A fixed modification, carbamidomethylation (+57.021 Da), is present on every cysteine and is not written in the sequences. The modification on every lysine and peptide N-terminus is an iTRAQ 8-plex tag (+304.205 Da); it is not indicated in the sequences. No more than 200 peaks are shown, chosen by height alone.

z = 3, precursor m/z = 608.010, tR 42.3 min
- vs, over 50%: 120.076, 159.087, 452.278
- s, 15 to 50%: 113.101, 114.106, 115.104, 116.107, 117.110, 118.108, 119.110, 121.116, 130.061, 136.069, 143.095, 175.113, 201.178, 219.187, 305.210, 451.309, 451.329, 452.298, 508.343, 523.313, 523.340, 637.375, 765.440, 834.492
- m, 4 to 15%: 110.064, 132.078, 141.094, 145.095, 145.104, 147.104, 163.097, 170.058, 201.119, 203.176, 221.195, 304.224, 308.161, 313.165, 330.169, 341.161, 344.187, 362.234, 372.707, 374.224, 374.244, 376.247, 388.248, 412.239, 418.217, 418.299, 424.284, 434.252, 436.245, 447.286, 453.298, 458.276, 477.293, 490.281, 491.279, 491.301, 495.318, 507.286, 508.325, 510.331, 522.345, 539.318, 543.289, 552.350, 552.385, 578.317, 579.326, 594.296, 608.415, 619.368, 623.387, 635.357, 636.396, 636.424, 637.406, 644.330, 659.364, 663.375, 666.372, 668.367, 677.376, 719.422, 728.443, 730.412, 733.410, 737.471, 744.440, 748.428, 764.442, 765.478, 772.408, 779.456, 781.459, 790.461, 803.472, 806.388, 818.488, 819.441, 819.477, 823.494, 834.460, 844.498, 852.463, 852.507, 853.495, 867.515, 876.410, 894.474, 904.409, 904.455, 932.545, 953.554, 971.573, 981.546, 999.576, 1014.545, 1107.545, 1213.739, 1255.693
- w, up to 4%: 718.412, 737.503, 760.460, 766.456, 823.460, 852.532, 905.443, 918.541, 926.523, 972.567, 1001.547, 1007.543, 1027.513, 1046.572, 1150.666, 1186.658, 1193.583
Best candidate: FALESFWEGK
ID confidence: firm, 99%
Also possible: none found
PTMs: only the fixed ones; Elemental formula: C73[13C]14H128N18[15N]2O22; Theoretical neutral mass: 1820.9922 Da; Cleavages seen: 9 of 9; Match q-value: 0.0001; Measured neutral mass: 1821.008 Da; Order not fixed by the main ion series: none
Identified fragments:
imm. W	159.087
b1	452.278
b2	523.313
y2	508.343
reporter ion	115.104
reporter ion	116.107
reporter ion	118.108
reporter ion	117.110
intact tag	305.210
reporter ion	113.101
reporter ion	114.106
b4	765.440
reporter ion	119.110
y3	637.375
reporter ion	121.116
y1	451.309
a1	424.284
b6-18	981.546
b3	636.396
y3-18	619.368
a2	495.318
b5	852.463
y4(2+)	412.239
y2-17	491.301
b5-18	834.460
y4	823.460

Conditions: Sample: Arachis hypogaea. Experimental condition: run type: fraction series; material: shell; extract: high-pH reversed-phase peptide fraction; itraq channels: mixed treatment conditions. Digested with trypsin. The data come from TripleTOF 5600.